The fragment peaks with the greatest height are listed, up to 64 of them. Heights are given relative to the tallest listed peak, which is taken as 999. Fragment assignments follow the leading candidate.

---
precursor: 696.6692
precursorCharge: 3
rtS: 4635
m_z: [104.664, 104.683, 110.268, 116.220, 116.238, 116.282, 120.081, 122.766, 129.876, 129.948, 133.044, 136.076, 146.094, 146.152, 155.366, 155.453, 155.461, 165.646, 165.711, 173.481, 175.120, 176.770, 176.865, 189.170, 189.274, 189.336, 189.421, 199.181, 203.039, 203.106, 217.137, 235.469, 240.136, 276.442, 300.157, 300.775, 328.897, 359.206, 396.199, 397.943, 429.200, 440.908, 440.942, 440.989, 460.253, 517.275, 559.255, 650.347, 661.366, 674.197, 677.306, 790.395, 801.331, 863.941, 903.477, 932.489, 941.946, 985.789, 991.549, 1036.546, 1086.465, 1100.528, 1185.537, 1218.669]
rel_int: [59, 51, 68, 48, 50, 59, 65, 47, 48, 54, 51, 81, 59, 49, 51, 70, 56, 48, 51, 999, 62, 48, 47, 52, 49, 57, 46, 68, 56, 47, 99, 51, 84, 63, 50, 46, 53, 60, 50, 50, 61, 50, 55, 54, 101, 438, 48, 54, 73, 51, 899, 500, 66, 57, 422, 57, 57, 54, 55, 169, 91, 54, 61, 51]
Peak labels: {"175.120": "y1", "359.206": "y3", "460.253": "y4", "517.275": "y5", "677.306": "y6", "790.395": "y7", "903.477": "y8", "300.157": "b3", "429.200": "b4", "801.331": "b7", "1086.465": "b10", "1185.537": "b11", "133.044": "Imm-C(cam)"}
Ranking:
1. ADIEENELDGVLLC(+57.02)GTSPR: 0.99
Elemental formula: C86H142N24O34S | Error: +0.8 ppm | Intensity explained: 42% | Cleavages seen: 11 of 18 | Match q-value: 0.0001 | Source protein: Heterodisulfide reductase, iron-sulfur-binding subunit, putative (DVU_0849, Q72DT0) | Protein's organism: Nitratidesulfovibrio vulgaris | Neutral mass: 2086.986 Da

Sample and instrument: Sample origin: Nitratidesulfovibrio vulgaris str. Hildenborough. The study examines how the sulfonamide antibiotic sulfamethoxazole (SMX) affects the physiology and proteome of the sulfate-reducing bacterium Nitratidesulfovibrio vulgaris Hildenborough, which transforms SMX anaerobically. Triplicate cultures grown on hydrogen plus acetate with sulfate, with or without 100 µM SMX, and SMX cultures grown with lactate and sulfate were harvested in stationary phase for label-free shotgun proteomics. Conditions of this sample: strain: Hildenborough DSM 644; material: whole cell pellet; treatment: no sulfamethoxazole; dose: 0 µM; medium: hydrogen, acetate, sulfate; time: day 31, late stationary phase; extract: tryptic digest of crude extract. Enzyme used for proteolysis: trypsin. Which instrument and fragmentation? Orbitrap Fusion and HCD.